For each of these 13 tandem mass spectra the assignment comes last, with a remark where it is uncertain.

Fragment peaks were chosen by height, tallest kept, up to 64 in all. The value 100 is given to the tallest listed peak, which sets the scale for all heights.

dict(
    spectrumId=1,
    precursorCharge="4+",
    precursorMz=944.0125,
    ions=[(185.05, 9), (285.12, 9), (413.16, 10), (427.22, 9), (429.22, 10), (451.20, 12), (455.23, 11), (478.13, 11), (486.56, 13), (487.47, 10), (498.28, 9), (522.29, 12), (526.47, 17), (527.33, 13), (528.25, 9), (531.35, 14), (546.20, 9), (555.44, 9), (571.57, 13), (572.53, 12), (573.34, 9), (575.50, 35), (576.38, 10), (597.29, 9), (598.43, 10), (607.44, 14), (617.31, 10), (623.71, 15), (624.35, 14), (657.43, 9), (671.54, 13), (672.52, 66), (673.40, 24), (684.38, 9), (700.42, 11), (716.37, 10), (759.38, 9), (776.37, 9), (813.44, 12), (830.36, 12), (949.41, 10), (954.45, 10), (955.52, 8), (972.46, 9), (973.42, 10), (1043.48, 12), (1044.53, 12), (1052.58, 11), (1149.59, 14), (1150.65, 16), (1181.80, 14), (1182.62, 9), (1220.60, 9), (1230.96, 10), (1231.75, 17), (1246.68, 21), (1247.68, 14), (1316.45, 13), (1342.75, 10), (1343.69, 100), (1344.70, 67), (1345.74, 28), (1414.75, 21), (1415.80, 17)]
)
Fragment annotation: nothing assigned
Plausible peptides: unidentified
Observed mass: 3772.021 Da

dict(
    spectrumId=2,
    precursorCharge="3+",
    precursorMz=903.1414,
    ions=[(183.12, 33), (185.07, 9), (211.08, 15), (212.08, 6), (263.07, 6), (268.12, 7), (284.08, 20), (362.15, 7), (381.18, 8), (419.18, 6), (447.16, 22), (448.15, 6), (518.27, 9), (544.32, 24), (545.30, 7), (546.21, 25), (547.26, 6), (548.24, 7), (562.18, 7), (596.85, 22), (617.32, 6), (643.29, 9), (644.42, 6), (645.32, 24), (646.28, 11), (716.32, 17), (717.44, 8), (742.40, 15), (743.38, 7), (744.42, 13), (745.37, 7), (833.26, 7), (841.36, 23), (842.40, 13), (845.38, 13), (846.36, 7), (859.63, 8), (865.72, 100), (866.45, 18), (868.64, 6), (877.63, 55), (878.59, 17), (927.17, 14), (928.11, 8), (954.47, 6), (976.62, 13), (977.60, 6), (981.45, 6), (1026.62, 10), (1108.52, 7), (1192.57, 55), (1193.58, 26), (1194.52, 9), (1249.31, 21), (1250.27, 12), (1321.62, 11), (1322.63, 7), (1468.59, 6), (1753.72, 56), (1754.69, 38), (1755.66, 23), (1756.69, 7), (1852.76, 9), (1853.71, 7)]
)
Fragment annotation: 183.12 a2 | 185.07 y1 | 211.08 b2 | 544.32 y4 | 545.30 y4 13C | 548.24 y9²⁺ | 596.85 y10²⁺ | 716.32 y6 | 717.44 y6 13C | 833.26 y22³⁺ | 845.38 y7 | 846.36 y7 13C | 865.72 y23³⁺ | 877.63 y15²⁺ | 927.17 y16²⁺ | 954.47 b9 | 976.62 y17²⁺ | 981.45 y8 | 1192.57 y10 | 1193.58 y10 13C | 1249.31 y22²⁺ | 1321.62 y11 | 1322.63 y11 13C | 1468.59 y12 | 1753.72 y15 | 1754.69 y15 13C | 1852.76 y16 | 1853.71 y16 13C
Plausible peptides:
#1 LPPGEYVVVPSTFEPNK(+8)EGDFVLR(+10) [firm, 99%]
Modified residues: a heavy SILAC label on K17 and a heavy SILAC label on R24; Calculated mass: 2706.4024 Da; Backbone bonds with an ion: 14 of 23; Source protein: Calpain-1 catalytic subunit (CAPN1, P07384); Observed mass: 2706.402 Da

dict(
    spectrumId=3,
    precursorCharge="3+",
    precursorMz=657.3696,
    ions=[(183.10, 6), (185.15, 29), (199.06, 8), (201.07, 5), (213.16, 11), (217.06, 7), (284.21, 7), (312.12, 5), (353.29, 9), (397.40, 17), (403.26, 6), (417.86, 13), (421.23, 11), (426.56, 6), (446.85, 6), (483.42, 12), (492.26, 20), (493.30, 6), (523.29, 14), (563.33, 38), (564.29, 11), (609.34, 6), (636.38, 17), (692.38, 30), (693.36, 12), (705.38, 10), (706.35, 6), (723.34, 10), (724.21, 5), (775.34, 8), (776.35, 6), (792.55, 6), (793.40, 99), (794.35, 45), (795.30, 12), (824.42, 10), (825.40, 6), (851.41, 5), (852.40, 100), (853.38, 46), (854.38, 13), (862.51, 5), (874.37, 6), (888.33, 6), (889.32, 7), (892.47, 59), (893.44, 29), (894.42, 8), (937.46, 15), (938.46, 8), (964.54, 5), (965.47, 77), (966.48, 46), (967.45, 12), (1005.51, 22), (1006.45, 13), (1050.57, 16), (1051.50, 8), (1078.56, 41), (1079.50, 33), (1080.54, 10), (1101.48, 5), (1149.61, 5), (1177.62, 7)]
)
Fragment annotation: 185.15 y1 | 284.21 y2 | 397.40 y7²⁺ | 403.26 y3-H2O | 421.23 y3 | 446.85 y8²⁺ | 483.42 b8²⁺ or y13³⁺ | 492.26 y4 | 493.30 y4 13C | 523.29 b4 | 563.33 y5 | 564.29 y5 13C | 636.38 b5 | 692.38 y6 | 693.36 y6 13C | 705.38 b6-H2O | 723.34 b6 | 724.21 b6 13C | 793.40 y7 | 794.35 y7 13C | 824.42 a7 | 852.40 b7 | 853.38 b7 13C | 892.47 y8 | 965.47 b8 | 966.48 b8 13C | 1005.51 y9 | 1006.45 y9 13C | 1078.56 b9 | 1079.50 b9 13C | 1177.62 b10
Plausible peptides:
#1 R(+10)QEVISELLVTEAAHVR(+10) [firm, 99%]
Modified residues: a heavy SILAC label on R1 and a heavy SILAC label on R17; Calculated mass: 1969.0860 Da; Backbone bonds with an ion: 13 of 16; Source protein: Rho guanine nucleotide exchange factor 1 (ARHGEF1, Q92888); Observed mass: 1969.087 Da

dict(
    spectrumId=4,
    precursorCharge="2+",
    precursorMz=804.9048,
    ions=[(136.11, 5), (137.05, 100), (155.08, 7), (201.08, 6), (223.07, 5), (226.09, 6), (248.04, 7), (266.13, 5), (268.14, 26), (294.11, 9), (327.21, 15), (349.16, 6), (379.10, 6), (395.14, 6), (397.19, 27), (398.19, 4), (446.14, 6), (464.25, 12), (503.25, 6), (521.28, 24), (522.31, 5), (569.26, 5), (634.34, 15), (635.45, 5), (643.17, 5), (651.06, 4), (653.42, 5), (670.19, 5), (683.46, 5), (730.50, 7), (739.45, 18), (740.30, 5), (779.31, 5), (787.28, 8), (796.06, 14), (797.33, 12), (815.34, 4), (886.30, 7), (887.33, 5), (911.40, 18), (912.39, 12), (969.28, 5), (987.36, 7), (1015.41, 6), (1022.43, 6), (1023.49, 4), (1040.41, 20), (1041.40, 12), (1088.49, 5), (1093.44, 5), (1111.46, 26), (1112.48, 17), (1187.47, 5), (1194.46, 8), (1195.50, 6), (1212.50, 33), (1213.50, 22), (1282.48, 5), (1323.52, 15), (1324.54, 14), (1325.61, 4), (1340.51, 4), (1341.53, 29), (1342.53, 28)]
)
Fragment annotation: 136.11 Imm-Y | 137.05 y1-H2O | 155.08 y1 | 226.09 y2 | 268.14 b2 | 327.21 y3 | 379.10 b3-H2O | 397.19 b3 | 398.19 b3 13C | 446.14 y4-H2O | 464.25 y4 | 503.25 y5-H2O | 521.28 y5 | 522.31 y5 13C | 569.26 b5 | 634.34 y6 | 635.45 y6 13C | 670.19 a6 | 739.45 y13²⁺ | 779.31 y7-H2O | 796.06 precursor-H2O²⁺ | 797.33 y7 | 911.40 y8 | 912.39 y8 13C | 1022.43 y9-H2O | 1040.41 y9 | 1041.40 y9 13C | 1088.49 b9 | 1093.44 y10-H2O | 1111.46 y10 | 1112.48 y10 13C | 1194.46 y11-H2O | 1212.50 y11 | 1213.50 y11 13C | 1282.48 b11 | 1323.52 y12-H2O | 1341.53 y12 | 1342.53 y12 13C
Plausible peptides:
#1 MK(+8)ETAENYLGHTAK(+8) [firm, 99%]
Modified residues: a heavy SILAC label on K2 and a heavy SILAC label on K14; Calculated mass: 1607.7948 Da; Backbone bonds with an ion: 13 of 13; Source protein: Stress-70 protein, mitochondrial (HSPA9, P38646); Observed mass: 1607.795 Da

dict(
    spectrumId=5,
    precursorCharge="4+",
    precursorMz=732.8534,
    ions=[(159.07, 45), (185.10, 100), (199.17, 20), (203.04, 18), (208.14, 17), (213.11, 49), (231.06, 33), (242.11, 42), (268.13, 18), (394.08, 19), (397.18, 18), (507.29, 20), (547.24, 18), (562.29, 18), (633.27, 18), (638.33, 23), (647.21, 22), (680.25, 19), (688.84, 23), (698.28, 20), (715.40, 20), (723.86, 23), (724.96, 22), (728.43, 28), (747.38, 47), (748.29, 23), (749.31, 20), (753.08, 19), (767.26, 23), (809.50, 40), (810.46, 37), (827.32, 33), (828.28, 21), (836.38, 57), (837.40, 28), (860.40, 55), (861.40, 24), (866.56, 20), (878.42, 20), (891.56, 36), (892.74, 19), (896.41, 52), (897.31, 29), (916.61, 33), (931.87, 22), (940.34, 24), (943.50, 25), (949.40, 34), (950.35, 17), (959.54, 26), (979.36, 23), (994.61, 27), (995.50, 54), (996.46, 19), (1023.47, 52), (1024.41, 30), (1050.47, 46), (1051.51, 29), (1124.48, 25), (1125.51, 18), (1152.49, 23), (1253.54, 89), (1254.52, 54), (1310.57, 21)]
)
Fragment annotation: 159.07 Imm-W | 242.11 y2 | 507.29 y4 | 638.33 y5 | 680.25 b6-H2O | 698.28 b6 | 723.86 y11²⁺ | 728.43 precursor-H2O⁴⁺ | 767.26 y6 | 827.32 b7 | 828.28 b7 13C | 878.42 y7-H2O | 891.56 y14²⁺ | 896.41 y7 | 897.31 y7 13C | 940.34 b8 | 959.54 y15²⁺ | 995.50 y8 | 996.46 y8 13C | 1124.48 y9 | 1125.51 y9 13C | 1310.57 y10 or b11
Plausible peptides:
#1 K(+8)DDTDDEIAK(+8)YDGK(+8)WEVEEMK(+8)ESK(+8) [firm, 99%]
Modified residues: a heavy SILAC label on K1, a heavy SILAC label on K10, a heavy SILAC label on K14, a heavy SILAC label on K21 and a heavy SILAC label on K24; Calculated mass: 2927.3779 Da; Backbone bonds with an ion: 13 of 23; Source protein: Calnexin (CANX, P27824); Observed mass: 2927.384 Da

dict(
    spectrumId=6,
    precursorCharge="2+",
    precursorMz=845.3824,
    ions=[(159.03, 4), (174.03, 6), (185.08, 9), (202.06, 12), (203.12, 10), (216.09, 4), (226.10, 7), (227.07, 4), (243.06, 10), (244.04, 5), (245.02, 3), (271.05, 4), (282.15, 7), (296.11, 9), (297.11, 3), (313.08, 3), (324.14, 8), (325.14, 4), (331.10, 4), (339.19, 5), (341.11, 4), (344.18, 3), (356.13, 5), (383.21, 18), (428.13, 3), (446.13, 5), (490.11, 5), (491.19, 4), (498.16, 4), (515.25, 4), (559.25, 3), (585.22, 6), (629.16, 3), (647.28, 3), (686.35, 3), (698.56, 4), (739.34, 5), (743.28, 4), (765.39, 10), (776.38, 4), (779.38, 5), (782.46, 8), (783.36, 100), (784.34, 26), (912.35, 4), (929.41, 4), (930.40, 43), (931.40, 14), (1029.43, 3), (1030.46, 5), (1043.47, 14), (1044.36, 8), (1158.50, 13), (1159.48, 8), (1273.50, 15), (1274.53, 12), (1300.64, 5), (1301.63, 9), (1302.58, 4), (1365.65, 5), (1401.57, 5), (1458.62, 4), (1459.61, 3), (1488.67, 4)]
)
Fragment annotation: 174.03 a2 | 185.08 y1 | 202.06 b2 | 271.05 b3-H2O | 282.15 y2 | 383.21 y3 | 498.16 y4 | 515.25 b5-NH3 | 585.22 y5 | 629.16 b6-H2O | 647.28 b6 | 686.35 y6 | 743.28 b7-NH3 | 765.39 y7-H2O | 783.36 y7 | 784.34 y7 13C | 912.35 y8-H2O | 930.40 y8 | 931.40 y8 13C | 1043.47 y9 | 1044.36 y9 13C | 1158.50 y10 | 1159.48 y10 13C | 1273.50 y11 | 1274.53 y11 13C | 1401.57 y12 | 1488.67 y13
Plausible peptides:
#1 NSSQDDLFPTSDTPR(+10) [firm, 99%]
Modified residues: a heavy SILAC label on R15; Calculated mass: 1688.7517 Da; Backbone bonds with an ion: 13 of 14; Source protein: RNA polymerase II-associated protein 3 (RPAP3, Q9H6T3); Observed mass: 1688.750 Da

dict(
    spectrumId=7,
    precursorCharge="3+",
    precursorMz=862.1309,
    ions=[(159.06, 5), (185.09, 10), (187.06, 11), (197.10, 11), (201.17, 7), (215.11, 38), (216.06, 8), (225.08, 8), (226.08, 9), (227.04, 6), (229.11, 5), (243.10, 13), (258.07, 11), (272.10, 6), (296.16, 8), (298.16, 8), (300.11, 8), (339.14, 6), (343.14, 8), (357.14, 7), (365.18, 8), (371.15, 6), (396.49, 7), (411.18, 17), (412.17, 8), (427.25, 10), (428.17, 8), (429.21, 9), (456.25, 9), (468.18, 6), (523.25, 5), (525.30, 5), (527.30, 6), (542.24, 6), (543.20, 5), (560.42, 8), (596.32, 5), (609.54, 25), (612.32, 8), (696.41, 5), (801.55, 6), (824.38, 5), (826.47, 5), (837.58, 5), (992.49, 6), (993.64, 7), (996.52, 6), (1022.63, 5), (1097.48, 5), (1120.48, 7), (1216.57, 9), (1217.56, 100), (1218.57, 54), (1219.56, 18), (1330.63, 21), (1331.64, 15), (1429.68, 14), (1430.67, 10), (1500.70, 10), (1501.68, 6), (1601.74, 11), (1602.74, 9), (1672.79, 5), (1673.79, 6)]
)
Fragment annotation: 159.06 Imm-W | 185.09 y1 | 215.11 a2 | 225.08 b2-H2O | 226.08 b2-NH3 | 243.10 b2 | 296.16 b3-H2O | 298.16 y2 | 300.11 b6²⁺ | 411.18 b4-H2O | 427.25 y3 | 429.21 b4 | 609.54 y9²⁺ | 801.55 y13²⁺ | 992.49 y7 | 993.64 y17²⁺ | 1120.48 y8 | 1217.56 y9 | 1218.57 y9 13C | 1330.63 y10 | 1331.64 y10 13C | 1429.68 y11 | 1430.67 y11 13C | 1500.70 y12 | 1501.68 y12 13C | 1601.74 y13 | 1602.74 y13 13C | 1672.79 y14 | 1673.79 y14 13C
Plausible peptides:
#1 EIADLGEALATAVIPQWQK(+8)DELR(+10) [firm, 99%]
Modified residues: a heavy SILAC label on K19 and a heavy SILAC label on R23; Calculated mass: 2583.3663 Da; Backbone bonds with an ion: 14 of 22; Source protein: Alanine--tRNA ligase, cytoplasmic (AARS1, P49588); Observed mass: 2583.371 Da

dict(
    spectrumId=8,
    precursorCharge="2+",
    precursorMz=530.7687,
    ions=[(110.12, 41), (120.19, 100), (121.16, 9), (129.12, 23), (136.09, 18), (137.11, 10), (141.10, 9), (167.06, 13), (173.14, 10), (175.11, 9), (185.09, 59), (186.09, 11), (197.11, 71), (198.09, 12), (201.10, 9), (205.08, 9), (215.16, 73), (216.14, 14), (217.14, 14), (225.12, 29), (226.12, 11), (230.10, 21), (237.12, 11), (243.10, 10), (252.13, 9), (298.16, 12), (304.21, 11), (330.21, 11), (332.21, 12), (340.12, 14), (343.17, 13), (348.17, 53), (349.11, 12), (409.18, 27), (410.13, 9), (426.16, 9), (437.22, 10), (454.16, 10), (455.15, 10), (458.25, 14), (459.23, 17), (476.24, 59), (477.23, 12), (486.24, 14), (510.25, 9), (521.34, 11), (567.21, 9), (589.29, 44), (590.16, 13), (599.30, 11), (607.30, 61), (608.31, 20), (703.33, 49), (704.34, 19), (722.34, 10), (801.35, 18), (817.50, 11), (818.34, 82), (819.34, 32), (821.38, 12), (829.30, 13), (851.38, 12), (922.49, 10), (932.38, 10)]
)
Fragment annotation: 136.09 Imm-Y | 167.06 y1-H2O | 185.09 y1 | 215.16 a2 | 225.12 b2-H2O | 243.10 b2 | 330.21 a3 or y2-H2O | 340.12 b3-H2O | 348.17 y2 | 454.16 b4-H2O | 458.25 y3-H2O | 459.23 y3-NH3 | 476.24 y3 | 477.23 y3 13C | 567.21 b5-H2O | 589.29 y4 | 590.16 y4 13C | 703.33 y5 | 704.34 y5 13C | 801.35 y6-NH3 | 818.34 y6 | 819.34 y6 13C
Plausible peptides:
#1 ELDNLQYR(+10) [firm, 99%]
Modified residues: a heavy SILAC label on R8; Calculated mass: 1059.5224 Da; Backbone bonds with an ion: 6 of 7; Observed mass: 1059.523 Da

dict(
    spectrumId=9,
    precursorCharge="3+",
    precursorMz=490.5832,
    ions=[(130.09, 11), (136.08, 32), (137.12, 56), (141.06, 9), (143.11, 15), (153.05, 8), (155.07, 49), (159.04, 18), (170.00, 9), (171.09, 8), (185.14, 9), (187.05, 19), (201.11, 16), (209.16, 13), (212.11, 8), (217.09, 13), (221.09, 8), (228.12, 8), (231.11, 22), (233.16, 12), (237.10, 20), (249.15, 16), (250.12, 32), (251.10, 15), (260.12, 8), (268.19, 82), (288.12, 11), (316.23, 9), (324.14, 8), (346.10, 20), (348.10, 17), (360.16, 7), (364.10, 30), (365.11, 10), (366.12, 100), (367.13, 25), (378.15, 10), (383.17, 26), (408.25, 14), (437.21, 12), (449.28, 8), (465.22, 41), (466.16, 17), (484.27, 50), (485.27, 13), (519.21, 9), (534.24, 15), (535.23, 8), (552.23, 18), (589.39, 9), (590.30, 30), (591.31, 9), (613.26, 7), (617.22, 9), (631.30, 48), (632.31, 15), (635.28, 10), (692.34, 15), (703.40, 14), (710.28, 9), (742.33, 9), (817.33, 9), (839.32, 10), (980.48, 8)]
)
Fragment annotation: 137.12 y1-H2O | 155.07 y1 | 201.11 a2 | 233.16 b4²⁺ | 250.12 y2-H2O | 268.19 y2 | 316.23 y5²⁺ | 348.10 b3-H2O | 366.12 b3 | 367.13 b3 13C | 383.17 y3 | 437.21 a4 | 465.22 b4 | 466.16 b4 13C | 484.27 y4 | 485.27 y4 13C | 534.24 b5-H2O | 552.23 b5 | 613.26 y5-H2O | 631.30 y5 | 632.31 y5 13C | 635.28 b6-H2O | 710.28 b7 | 817.33 y7 | 839.32 b8
Plausible peptides:
#1 DLHVSTGEFTDLK(+8) [firm, 99%]
Modified residues: a heavy SILAC label on K13; Calculated mass: 1468.7289 Da; Backbone bonds with an ion: 10 of 12; Source protein: Centromere/kinetochore protein zw10 homolog (ZW10, O43264); Observed mass: 1468.728 Da

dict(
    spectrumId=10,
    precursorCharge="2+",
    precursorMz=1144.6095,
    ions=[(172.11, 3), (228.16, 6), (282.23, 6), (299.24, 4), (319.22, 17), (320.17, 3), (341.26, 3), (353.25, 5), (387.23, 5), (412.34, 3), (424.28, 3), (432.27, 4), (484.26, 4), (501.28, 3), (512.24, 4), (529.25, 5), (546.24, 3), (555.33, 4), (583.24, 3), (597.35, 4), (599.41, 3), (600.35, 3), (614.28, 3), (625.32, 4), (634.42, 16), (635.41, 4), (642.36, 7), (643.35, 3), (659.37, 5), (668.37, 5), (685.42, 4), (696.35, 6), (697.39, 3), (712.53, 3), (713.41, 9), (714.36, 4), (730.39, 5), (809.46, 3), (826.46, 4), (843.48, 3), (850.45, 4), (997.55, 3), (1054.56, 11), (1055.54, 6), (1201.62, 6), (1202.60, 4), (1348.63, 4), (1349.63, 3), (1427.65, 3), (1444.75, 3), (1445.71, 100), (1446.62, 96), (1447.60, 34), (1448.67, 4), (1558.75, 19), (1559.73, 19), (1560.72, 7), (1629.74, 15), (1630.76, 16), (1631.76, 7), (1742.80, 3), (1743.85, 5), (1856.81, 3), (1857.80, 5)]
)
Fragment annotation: 172.11 b2 | 282.23 y2 | 319.22 b3 | 353.25 y3 | 424.28 y4 | 432.27 b4 | 529.25 b5-NH3 | 546.24 b5 | 634.42 y6 | 635.41 y6 13C | 642.36 b6-NH3 | 643.35 b6-NH3 13C | 659.37 b6 | 712.53 b7-H2O | 713.41 b7-NH3 | 714.36 b7-NH3 13C | 730.39 b7 | 826.46 b8-NH3 | 843.48 b8 | 850.45 y8 | 997.55 y9 | 1054.56 y10 | 1055.54 y10 13C | 1201.62 y11 | 1202.60 y11 13C | 1348.63 y12 | 1349.63 y12 13C | 1427.65 y13-H2O | 1445.71 y13 | 1446.62 y13 13C | 1558.75 y14 | 1559.73 y14 13C | 1629.74 y15 | 1630.76 y15 13C
Plausible peptides:
#1 NGFLNLALPFFGFSEPLAAPR(+10) [firm, 99%]
Modified residues: a heavy SILAC label on R21; Calculated mass: 2287.2029 Da; Backbone bonds with an ion: 16 of 20; Source protein: Ubiquitin-like modifier-activating enzyme 1 (UBA1, P22314); Observed mass: 2287.204 Da

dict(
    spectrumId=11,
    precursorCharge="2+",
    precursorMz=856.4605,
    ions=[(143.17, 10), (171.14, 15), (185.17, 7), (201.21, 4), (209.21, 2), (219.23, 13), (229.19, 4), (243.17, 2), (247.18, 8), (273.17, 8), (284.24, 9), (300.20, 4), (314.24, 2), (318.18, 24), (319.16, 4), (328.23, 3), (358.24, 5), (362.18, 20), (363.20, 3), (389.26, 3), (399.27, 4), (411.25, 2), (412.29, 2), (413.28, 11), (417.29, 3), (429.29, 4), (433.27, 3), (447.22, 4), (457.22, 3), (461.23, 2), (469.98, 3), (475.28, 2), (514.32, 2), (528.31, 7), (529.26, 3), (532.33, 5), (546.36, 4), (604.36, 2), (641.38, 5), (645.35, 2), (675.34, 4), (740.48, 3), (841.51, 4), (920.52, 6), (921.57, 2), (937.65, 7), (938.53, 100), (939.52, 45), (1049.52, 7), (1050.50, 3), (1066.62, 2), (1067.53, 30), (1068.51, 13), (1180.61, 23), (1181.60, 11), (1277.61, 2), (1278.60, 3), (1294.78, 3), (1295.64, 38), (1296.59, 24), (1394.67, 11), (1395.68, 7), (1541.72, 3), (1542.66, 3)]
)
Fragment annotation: 143.17 a2 | 171.14 b2 | 185.17 y1 | 284.24 y2 | 300.20 b3-H2O | 318.18 b3 | 389.26 a4 | 399.27 b4-H2O | 412.29 y7-H2O²⁺ | 413.28 y3 | 417.29 b4 | 469.98 y8²⁺ | 514.32 b5-H2O | 528.31 y4 | 529.26 y4 13C | 532.33 b5 | 641.38 y5 | 645.35 b6 | 740.48 y6 | 841.51 y7 | 920.52 y8-H2O | 938.53 y8 | 939.52 y8 13C | 1049.52 y9-H2O | 1067.53 y9 | 1068.51 y9 13C | 1180.61 y10 | 1181.60 y10 13C | 1277.61 y11-H2O | 1278.60 y11-NH3 | 1295.64 y11 | 1296.59 y11 13C | 1394.67 y12 | 1395.68 y12 13C | 1541.72 y13 | 1542.66 y13 13C
Plausible peptides:
#1 AVFVDLEPTVIDEVR(+10) [firm, 99%]
Modified residues: a heavy SILAC label on R15; Calculated mass: 1710.9068 Da; Backbone bonds with an ion: 13 of 14; Observed mass: 1710.906 Da

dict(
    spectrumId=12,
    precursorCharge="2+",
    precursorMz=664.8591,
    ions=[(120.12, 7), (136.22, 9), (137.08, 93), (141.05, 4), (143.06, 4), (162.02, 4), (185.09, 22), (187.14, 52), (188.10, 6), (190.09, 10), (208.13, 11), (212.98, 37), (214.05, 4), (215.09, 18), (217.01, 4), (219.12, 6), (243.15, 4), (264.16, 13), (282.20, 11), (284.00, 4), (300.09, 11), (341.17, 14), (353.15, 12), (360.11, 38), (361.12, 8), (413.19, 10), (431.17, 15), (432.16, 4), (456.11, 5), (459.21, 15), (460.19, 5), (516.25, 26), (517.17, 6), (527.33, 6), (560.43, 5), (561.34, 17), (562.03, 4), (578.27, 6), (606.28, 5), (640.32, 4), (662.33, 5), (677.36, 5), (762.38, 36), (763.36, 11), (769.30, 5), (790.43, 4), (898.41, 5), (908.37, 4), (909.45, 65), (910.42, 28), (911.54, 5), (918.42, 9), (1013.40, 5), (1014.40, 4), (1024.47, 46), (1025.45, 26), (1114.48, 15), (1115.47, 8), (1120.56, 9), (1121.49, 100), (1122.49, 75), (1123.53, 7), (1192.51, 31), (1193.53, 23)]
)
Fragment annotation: 120.12 Imm-F | 136.22 Imm-Y | 185.09 y1 | 190.09 b2-H2O | 208.13 b2 | 264.16 y2-H2O | 282.20 y2 | 353.15 y3 | 516.25 y4 | 517.17 y4 13C | 561.34 y9²⁺ | 762.38 y6 | 763.36 y6 13C | 909.45 y7 | 910.42 y7 13C | 1024.47 y8 | 1025.45 y8 13C | 1121.49 y9 | 1122.49 y9 13C | 1192.51 y10 | 1193.53 y10 13C
Plausible peptides:
#1 K(+8)APDFVFYAPR(+10) [firm, 99%]
Modified residues: a heavy SILAC label on K1 and a heavy SILAC label on R11; Calculated mass: 1327.7044 Da; Backbone bonds with an ion: 9 of 10; Observed mass: 1327.704 Da

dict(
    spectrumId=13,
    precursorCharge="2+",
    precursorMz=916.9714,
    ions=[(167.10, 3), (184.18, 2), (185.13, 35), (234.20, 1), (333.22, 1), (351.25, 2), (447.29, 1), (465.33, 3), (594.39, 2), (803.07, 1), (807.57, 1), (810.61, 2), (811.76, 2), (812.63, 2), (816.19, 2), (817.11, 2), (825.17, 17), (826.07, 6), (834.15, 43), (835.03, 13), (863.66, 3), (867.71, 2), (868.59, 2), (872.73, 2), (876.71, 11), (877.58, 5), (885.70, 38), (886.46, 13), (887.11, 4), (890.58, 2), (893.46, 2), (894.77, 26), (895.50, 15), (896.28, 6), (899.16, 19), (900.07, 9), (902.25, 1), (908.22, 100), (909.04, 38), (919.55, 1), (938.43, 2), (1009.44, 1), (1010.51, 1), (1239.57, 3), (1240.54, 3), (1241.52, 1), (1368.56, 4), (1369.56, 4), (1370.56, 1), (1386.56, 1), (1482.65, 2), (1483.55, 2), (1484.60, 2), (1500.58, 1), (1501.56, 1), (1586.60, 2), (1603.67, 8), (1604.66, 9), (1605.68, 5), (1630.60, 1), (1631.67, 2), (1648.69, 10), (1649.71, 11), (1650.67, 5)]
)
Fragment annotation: 167.10 y1-H2O | 185.13 y1 | 465.33 y3 | 594.39 y4 | 825.17 b14²⁺ or y14-H2O²⁺ | 834.15 y14²⁺ | 895.50 b8 | 908.22 precursor-H2O²⁺ | 1239.57 b11 | 1240.54 b11 13C | 1368.56 b12 | 1369.56 b12 13C | 1482.65 b13 | 1648.69 b14 | 1649.71 y14-NH3 | 1650.67 y14-NH3 13C
Plausible peptides:
#1 R(+10)LQSIGTENTEENR(+10)R(+10) [firm, 99%]
Modified residues: a heavy SILAC label on R1, a heavy SILAC label on R14 and a heavy SILAC label on R15; Calculated mass: 1831.9279 Da; Backbone bonds with an ion: 6 of 14; Source protein: Fructose-bisphosphate aldolase A (ALDOA, P04075); Observed mass: 1831.928 Da

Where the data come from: Sample species: Homo sapiens. Which instrument? Orbitrap Fusion. Fragments were measured at unit resolution, so match them within 0.5 m/z.